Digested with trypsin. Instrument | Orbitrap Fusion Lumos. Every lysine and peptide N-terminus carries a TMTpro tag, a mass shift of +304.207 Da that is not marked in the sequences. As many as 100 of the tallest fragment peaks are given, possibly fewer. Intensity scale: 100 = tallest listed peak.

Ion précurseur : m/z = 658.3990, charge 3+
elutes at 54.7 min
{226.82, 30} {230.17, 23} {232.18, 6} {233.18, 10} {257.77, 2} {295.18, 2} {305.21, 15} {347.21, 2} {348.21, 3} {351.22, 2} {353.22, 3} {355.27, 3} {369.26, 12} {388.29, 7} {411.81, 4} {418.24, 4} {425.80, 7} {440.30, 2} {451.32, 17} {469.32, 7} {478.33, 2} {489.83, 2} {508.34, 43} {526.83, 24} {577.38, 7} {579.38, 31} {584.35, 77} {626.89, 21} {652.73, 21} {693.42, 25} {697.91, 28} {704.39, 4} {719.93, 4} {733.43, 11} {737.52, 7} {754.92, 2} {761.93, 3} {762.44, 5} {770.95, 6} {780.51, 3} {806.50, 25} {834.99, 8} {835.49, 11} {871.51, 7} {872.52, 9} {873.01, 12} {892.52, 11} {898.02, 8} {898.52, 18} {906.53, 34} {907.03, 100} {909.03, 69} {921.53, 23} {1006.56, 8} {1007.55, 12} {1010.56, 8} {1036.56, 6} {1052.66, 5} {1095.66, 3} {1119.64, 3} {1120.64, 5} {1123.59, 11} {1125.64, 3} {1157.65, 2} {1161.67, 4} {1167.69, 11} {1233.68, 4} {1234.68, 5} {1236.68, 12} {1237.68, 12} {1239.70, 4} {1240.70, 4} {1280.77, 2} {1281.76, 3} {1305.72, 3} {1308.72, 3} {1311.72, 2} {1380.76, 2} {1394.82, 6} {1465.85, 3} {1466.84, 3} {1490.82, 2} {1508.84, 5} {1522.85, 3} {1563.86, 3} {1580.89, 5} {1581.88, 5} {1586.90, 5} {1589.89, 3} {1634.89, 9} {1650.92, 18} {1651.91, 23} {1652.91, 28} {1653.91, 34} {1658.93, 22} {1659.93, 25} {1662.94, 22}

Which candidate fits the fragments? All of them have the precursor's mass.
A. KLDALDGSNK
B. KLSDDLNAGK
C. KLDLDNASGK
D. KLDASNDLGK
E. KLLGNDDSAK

KLSDDLNAGK, labeled B. b and y ions matched to peaks: 8 for A, 23 for B, 11 for C, 11 for D and 8 for E.

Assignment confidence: confident, 99%
Annotation: intact tag = 305.21 | b1 2+ = 369.26 | b2 2+ = 425.80 | y1 = 451.32 | b3 2+ = 469.32 | y2 = 508.34 | b4 2+ = 526.83 | y3 = 579.38 | b5 2+ = 584.35 | prec-NH3 3+ = 652.73 | y4 = 693.42 | b7 2+ = 697.91 | b8 2+ = 733.43 | b1 = 737.52 | b9 2+ = 761.93 | b9 2+ isotope = 762.44 | y5 = 806.50 | y6 = 921.53 | y7 = 1036.56 | b4 = 1052.66 | y8 = 1123.59 | b5 = 1167.69 | y9 = 1236.68 | y9 isotope = 1237.68 | b6 = 1280.77 | b7 = 1394.82 | b8 = 1465.85 | b8 isotope = 1466.84